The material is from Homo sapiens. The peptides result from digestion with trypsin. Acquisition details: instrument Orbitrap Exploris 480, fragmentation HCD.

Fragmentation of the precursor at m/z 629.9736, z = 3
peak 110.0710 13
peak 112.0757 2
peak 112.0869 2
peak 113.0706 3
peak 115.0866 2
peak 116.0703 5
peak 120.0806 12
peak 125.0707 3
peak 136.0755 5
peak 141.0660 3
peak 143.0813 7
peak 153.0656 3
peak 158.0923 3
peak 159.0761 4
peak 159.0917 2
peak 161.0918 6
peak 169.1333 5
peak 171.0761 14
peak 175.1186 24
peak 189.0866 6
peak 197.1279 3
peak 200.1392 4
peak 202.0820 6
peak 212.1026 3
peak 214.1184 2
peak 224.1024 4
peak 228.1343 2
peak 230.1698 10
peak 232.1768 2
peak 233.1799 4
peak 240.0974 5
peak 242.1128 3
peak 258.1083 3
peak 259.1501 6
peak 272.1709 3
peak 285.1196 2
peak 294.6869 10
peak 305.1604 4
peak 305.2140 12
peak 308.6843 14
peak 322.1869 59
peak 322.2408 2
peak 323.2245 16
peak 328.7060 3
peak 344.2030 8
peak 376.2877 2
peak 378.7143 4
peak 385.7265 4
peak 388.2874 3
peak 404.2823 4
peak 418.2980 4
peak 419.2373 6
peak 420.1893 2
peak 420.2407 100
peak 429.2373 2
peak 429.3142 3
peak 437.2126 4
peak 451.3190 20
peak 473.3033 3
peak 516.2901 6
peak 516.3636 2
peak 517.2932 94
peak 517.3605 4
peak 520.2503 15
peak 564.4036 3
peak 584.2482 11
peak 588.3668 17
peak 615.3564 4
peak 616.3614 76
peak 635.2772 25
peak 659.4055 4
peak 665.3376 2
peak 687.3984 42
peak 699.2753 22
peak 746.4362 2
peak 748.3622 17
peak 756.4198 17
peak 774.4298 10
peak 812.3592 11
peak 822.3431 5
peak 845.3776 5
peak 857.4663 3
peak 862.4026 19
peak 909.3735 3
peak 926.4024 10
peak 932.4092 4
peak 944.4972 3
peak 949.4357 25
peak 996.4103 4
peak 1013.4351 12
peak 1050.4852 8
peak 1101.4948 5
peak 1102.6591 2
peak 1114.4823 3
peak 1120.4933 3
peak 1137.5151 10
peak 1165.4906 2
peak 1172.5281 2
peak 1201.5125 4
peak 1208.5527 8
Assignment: (+304.21)-DPVASTSNLDM(+15.99)DFR
ID confidence: 99%
Modified residues: a TMTpro tag on the N-terminus and oxidation on M11
Chemical formula: C73[13C]7H127N19[15N]2O29S
Bonds covered: 13 of 13
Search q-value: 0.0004
Peak identities: 112.0869 [immonium R-NH3]; 120.0806 [immonium F]; 141.0660 [int. AS-H2O]; 158.0923 [y1-NH3]; 159.0761 [int. AS]; 161.0918 [int. ST-CO]; 169.1333 [int. PV-CO]; 171.0761 [int. ST-H2O]; 175.1186 [y1]; 189.0866 [int. ST]; 197.1279 [int. PV]; 200.1392 [int. NL-CO]; 202.0820 [int. SN]; 228.1343 [int. NL]; 305.1604 [y2-NH3]; 305.2140 [whole tag]; 322.1869 [y2]; 420.1893 [y3-NH3]; 420.2407 [b1]; 437.2126 [y3]; 517.2932 [b2]; 520.2503 [y4-CH4SO]; 584.2482 [y4]; 588.3668 [a3]; 616.3614 [b3]; 635.2772 [y5-CH4SO]; 659.4055 [a4]; 687.3984 [b4]; 699.2753 [y5]; 746.4362 [a5]; 748.3622 [y6-CH4SO]; 756.4198 [b5-H2O]; 774.4298 [b5]; 812.3592 [y6]; 857.4663 [b6-H2O]; 862.4026 [y7-CH4SO]; 909.3735 [y7-NH3]; 926.4024 [y7]; 944.4972 [b7-H2O]; 949.4357 [y8-CH4SO]; 996.4103 [y8-NH3]; 1013.4351 [y8]; 1050.4852 [y9-CH4SO]; 1114.4823 [y9]; 1137.5151 [y10-CH4SO]; 1201.5125 [y10]; 1208.5527 [y11-CH4SO]